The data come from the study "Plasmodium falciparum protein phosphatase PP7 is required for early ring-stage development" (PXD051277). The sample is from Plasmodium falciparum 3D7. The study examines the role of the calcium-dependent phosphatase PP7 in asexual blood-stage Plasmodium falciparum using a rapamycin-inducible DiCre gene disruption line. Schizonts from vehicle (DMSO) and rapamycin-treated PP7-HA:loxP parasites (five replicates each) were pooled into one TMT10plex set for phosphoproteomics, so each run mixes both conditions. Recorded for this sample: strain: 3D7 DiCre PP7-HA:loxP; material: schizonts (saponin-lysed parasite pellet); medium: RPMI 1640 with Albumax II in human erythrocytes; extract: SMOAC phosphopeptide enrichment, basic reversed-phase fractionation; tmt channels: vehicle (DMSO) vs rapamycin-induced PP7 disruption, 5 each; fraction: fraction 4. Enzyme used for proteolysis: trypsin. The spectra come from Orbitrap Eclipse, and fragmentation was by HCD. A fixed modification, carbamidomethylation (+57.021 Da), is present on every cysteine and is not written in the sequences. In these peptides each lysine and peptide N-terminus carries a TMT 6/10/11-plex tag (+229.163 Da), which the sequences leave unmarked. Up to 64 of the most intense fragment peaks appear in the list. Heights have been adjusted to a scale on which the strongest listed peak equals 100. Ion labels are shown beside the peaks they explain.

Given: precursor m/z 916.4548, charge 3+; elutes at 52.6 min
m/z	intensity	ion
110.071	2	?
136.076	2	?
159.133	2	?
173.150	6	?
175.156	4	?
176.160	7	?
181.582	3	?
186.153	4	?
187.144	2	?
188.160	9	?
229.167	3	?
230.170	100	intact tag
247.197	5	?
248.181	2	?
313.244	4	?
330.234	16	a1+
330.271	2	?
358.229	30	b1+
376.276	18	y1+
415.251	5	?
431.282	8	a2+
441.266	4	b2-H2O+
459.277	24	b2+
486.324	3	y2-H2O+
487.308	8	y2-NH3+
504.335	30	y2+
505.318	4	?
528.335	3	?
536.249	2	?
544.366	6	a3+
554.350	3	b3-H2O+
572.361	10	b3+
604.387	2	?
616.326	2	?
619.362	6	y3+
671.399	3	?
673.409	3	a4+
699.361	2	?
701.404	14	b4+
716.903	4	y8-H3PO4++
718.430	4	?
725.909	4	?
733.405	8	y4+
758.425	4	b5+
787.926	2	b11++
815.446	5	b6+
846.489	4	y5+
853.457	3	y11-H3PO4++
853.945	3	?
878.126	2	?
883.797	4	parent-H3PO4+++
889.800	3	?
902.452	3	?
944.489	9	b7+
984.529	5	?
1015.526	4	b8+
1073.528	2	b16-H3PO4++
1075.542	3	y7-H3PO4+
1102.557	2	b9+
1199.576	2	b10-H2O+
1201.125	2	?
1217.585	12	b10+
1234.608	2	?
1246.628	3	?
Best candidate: QTIEGGEASDKCS[Phospho]INDQK (very high, 99%)
Modified residues: phosphorylation on S13
Monoisotopic mass: 2746.3453 Da
Precursor mass error: -1.0 ppm
Share of listed intensity explained: 76%
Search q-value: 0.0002
Measured neutral mass: 2746.343 Da